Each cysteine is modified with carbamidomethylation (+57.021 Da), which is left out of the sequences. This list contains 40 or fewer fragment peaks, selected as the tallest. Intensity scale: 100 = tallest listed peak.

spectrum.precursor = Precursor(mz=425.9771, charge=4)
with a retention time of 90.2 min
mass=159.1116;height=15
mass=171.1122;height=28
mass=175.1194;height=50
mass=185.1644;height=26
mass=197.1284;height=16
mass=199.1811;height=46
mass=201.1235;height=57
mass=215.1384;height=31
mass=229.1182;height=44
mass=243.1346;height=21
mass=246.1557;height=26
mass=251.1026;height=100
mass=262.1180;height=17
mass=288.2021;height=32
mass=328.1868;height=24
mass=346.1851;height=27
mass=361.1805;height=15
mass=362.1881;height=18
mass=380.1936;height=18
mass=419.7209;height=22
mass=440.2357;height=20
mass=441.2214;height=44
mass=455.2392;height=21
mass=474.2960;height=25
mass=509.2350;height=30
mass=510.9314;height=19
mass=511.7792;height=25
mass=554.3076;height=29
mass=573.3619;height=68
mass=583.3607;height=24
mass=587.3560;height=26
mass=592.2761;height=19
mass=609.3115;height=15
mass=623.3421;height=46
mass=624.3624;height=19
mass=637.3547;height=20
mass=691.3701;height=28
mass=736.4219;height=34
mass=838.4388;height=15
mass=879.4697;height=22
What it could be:
  GLPPNAELAFHIHER	0.99
Modifications: none; Calculated mass: 1699.8794 Da; Mass error: -0.1 ppm; Intensity explained: 30%; Bonds covered: 8 of 14; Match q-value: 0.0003; From protein: Superoxide dismutase [Cu-Zn] 2 (sodC2, O66602)
Peaks accounted for: [(171.1122, "b2"), (175.1194, "y1"), (346.1851, "y5^2"), (380.1936, "int IHE"), (419.7209, "y6^2"), (441.2214, "y3"), (455.2392, "y7^2"), (509.2350, "int PPNAE"), (510.9314, "y13^3"), (511.7792, "y8^2"), (554.3076, "y4"), (691.3701, "y5"), (838.4388, "y6")]

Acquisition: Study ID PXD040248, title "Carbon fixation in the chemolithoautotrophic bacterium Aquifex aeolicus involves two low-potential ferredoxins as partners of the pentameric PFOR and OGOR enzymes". Organism of origin: Aquifex aeolicus. Conditions of this sample: strain: VF5; material: cells; medium: SME mineral medium with thiosulfate under H2/CO2; time: late exponential phase; extract: total protein extract (5% SDS), S-Trap digestion. The enzyme used for digestion was trypsin. Instrument: Q Exactive (fragmentation by HCD).